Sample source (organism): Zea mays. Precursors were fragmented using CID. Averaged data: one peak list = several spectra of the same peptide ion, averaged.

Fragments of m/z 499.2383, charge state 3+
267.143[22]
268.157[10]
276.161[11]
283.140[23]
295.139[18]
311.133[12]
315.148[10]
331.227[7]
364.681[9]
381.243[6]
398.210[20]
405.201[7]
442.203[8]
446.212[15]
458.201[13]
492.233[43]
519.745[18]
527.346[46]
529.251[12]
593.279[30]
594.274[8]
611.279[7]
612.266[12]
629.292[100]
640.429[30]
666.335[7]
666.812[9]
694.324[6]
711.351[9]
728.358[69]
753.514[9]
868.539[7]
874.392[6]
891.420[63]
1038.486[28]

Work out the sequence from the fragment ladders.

The precursor at m/z 499.2383 with charge 3+ has a neutral mass of 1494.693 Da.

The y-ion series, read from the C-terminus, with a start of 19.018 (water plus a proton):
y2 276.161: +257.143 = a gap that could be E + K, or R + T
y3 405.201: +129.040 = E
y4 492.233: +87.032 = S
y5 629.292: +137.059 = H
y6 728.358: +99.066 = V
y7 891.420: +163.062 = Y
y8 1038.486: +147.066 = F
Final y -> MH+: 457.21 = a gap of unknown composition

b ions read from the N-terminal end; the starting point is a proton (1.007):
b2 311.133: +310.126 = a gap that could be F + Y
b3 458.201: +147.068 = F

The steps fix {310.126}FFYVHSE{257.143}, where a mass stands for residues that they leave open.

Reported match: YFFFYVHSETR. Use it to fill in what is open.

Gap 310.126 -> YF (310.132)
Gap 257.143 -> TR (257.149)
Its calculated mass is 1494.693 Da, and the precursor gives 1494.693.

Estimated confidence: confident, 99%
Ion assignments:
ion	m/z
y_5+	629.292
y_6+	728.358
y_7+	891.420
y_4+	492.233
y_9++	593.279
y_8+	1038.486
a_2+	283.140
internal FF-CO	267.143
internal FF	295.139
y_8++	519.745
y_7++	446.212
b_3+	458.201
y_5-NH3+	612.266
b_2+	311.133
y_2+	276.161
y_5++	315.148
y_10++	666.812
y_6++	364.681
internal FFF	442.203
y_5-H2O+	611.279
y_3+	405.201
y_7-NH3+	874.392